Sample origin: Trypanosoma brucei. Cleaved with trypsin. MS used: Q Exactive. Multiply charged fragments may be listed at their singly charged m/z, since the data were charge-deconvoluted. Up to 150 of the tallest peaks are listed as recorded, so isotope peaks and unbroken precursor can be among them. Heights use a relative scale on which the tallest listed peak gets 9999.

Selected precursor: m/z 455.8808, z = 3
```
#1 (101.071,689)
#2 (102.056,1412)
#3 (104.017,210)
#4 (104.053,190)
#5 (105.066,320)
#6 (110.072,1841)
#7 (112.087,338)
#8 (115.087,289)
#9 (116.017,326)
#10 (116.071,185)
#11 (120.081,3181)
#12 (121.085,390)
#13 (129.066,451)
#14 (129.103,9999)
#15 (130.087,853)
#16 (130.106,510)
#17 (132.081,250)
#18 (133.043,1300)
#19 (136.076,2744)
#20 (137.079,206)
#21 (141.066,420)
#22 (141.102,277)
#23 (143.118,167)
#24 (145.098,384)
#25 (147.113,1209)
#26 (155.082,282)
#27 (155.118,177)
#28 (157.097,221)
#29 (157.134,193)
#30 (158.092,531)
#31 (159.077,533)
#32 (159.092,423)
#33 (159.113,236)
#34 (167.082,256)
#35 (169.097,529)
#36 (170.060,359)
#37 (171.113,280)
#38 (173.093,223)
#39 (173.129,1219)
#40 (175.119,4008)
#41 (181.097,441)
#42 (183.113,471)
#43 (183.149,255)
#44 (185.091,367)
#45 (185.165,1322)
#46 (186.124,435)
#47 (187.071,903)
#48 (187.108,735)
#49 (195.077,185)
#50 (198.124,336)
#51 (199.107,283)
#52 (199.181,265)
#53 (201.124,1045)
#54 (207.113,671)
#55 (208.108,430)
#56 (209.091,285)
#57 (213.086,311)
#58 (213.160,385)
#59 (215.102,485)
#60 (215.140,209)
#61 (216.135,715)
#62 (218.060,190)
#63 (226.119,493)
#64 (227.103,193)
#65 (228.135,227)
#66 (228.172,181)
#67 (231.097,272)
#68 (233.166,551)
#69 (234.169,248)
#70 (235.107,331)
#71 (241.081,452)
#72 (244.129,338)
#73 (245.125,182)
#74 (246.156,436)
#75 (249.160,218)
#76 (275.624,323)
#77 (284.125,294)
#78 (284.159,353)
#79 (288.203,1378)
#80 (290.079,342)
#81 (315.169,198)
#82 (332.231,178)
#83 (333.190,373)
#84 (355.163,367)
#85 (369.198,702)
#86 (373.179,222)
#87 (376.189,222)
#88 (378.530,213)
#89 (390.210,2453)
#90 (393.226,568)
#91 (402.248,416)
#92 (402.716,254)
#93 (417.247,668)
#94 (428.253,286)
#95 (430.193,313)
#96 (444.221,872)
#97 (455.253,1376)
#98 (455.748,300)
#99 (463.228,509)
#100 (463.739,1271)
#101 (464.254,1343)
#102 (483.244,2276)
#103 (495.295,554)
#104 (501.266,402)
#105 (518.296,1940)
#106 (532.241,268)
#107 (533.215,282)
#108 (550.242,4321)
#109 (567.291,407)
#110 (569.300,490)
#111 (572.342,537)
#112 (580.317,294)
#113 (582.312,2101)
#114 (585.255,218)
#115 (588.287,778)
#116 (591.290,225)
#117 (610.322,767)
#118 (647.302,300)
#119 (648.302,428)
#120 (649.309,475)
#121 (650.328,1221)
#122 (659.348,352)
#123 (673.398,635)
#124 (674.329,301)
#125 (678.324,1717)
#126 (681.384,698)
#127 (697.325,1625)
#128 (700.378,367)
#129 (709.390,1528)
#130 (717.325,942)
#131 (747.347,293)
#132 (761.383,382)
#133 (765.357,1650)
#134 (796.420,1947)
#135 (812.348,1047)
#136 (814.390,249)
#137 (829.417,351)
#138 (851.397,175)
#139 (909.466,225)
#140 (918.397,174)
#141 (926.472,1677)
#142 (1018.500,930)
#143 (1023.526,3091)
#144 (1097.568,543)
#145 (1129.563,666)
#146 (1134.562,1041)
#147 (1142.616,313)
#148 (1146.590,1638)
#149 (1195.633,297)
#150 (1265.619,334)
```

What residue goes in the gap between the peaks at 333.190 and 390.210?
A residue mass of 57.021, that of glycine (G), matches the observed gap of 57.020.

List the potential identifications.
ADKLC(+57.02)EVC(+57.02)GASR
ID confidence: secure, 98%

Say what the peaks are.
mz,ion
175.119,y1
333.190,y3
390.210,y4
550.242,y5
275.624,y5²⁺
649.309,y6
187.071,b2
315.169,b3
428.253,b4
588.287,b5
717.325,b6
158.092,y1-NH3
245.125,y2-NH3
533.215,y5-NH3
159.077,a2
102.056,imm(E)
112.087,imm(R-NH3)
133.043,imm(C(cam))

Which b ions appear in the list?
b2, b3, b4, b5 and b6.

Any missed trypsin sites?
Missed after K3; count 1.